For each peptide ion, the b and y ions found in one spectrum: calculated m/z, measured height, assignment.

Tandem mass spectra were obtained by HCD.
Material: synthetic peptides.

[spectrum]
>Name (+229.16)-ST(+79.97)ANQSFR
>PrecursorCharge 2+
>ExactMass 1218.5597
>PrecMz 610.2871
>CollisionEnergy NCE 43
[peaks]
175.119 <100> y1+
317.202 <22> b1+
322.187 <13> y2+
409.219 <7> y3+
537.278 <14> y4+
651.321 <13> y5+
722.358 <35> y6+

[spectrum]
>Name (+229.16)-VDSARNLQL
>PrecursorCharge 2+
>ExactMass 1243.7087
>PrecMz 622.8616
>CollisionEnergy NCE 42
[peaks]
132.102 <10> y1+
260.160 <19> y2+
329.239 <44> b1+
373.245 <2> y3+
379.722 <65> b5++
401.233 <4> y7++
436.743 <44> b6++
444.266 <100> b2+
493.285 <19> b7++
531.298 <58> b3+
557.314 <23> b8++
602.335 <52> b4+
643.389 <6> y5+
714.426 <8> y6+
758.436 <4> b5+
801.458 <79> y7+
872.479 <2> b6+
916.485 <23> y8+

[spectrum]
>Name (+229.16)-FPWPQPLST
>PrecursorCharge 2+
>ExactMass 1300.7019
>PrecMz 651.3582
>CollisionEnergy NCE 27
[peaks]
207.098 <5> y2+
377.239 <7> b1+
417.234 <31> y4+
474.291 <1> b2+
642.346 <7> y6+
660.371 <43> b3+
757.423 <1> b4+
885.482 <100> b5+
1095.619 <7> b7+

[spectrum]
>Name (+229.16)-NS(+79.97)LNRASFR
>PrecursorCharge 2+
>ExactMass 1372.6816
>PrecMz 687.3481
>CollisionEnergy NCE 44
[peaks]
175.119 <100> y1+
322.187 <16> y2+
344.213 <81> b1+
375.704 <2> y6++
409.219 <20> y3+
432.246 <7> y7++
480.257 <33> y4+
636.358 <5> y5+
750.401 <3> y6+
863.485 <4> y7+

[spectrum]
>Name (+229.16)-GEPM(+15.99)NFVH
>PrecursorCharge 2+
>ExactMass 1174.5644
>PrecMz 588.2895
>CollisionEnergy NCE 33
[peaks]
156.077 <100> y1+
255.145 <18> y2+
402.214 <2> y3+
416.234 <17> b2+
513.287 <3> b3+
516.257 <1> y4+
660.322 <9> b4+
760.345 <2> y6+
774.365 <19> b5+
921.434 <21> b6+
1020.502 <20> b7+

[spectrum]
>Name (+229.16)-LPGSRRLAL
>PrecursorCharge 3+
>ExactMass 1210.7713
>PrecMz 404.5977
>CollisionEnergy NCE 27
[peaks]
132.102 <100> y1+
203.139 <38> y2+
314.716 <5> y5++
343.254 <76> b1+
358.232 <10> y6++
370.734 <17> b5++
386.743 <5> y7++
435.269 <69> y8++
448.785 <14> b6++
472.324 <10> y4+
497.328 <71> b3+
540.846 <2> b8++
584.361 <2> b4+